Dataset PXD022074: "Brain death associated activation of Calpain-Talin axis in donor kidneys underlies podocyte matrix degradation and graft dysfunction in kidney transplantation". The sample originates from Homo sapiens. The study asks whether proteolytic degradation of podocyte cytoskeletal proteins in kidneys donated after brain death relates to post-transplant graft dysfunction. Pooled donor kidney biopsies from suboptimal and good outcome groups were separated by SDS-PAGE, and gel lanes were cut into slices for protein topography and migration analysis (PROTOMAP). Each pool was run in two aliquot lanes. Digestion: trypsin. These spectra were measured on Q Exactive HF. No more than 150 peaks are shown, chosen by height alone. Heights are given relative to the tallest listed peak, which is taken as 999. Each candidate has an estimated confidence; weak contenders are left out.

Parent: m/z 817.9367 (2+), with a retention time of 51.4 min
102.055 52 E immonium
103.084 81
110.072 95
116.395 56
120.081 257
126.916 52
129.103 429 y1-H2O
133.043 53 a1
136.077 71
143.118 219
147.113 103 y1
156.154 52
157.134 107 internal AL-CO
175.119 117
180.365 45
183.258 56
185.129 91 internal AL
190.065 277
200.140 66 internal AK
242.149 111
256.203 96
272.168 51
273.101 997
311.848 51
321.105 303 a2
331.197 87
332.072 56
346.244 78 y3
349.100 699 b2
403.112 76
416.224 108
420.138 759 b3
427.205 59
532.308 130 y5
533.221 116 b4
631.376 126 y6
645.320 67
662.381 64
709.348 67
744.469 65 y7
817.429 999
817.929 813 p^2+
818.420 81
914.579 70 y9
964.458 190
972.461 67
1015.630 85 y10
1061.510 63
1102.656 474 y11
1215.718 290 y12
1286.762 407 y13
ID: C[+57.0215]M[+57.0215]ALSTAVLVGEAKK
Confidence: tentative
Not ruled out: [+57.0215]-C[+57.0215]MALSTAVLVGEAKK (doubtful)
The doubt is over which residue is modified.